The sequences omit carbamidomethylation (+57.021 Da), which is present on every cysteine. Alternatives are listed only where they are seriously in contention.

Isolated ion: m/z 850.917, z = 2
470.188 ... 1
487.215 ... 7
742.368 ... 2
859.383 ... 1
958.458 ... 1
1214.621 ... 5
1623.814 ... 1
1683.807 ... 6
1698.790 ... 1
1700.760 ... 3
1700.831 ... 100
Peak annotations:
ion	m/z
y10+	1214.62
b4+	487.22
b7+ +PQF	859.38
b8+ +V	958.46
b4-NH3+	470.19
precursor+	1700.83
Peptide: KNEDPQFVNYFTAK
Probability: 0.60
Other contenders: something unlisted, 0.40

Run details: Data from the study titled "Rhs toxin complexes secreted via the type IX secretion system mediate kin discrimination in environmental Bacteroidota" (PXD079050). The sample is from Chryseobacterium nematophagum. Recorded for this sample: material: culture supernatant (secreted proteins); genotype: wild type; time: overnight culture; extract: TCA precipitation. The digestion used trypsin. The experiment used timsTOF HT as its mass spectrometer.